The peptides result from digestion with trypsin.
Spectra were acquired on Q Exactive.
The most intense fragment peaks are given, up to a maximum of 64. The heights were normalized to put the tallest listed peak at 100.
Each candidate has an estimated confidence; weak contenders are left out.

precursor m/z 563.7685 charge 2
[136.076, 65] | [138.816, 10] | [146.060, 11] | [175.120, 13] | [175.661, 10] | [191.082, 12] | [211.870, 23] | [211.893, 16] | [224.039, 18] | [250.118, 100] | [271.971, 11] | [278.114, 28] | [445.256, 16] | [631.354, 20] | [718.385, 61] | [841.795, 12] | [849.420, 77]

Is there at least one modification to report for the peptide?
No, none.

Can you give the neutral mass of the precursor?
In daltons, 1125.522, from (m/z − 1.00728) × 2.

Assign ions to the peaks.
136.076 is Imm-Y, 175.120 is y(1), 250.118 is a(2), 278.114 is b(2), 445.256 is y(4), 631.354 is y(6), 718.385 is y(7), 849.420 is y(8)

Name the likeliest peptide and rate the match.
1. NYMSSVVNGR (prob. 99%)

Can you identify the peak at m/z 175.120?
At m/z 175.120: y(1), corresponding to the last residue (R), charge 1+.

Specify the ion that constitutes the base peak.
The m/z 250.118 peak is a(2), meaning the first 2 residues (NY), charge 1+, minus CO.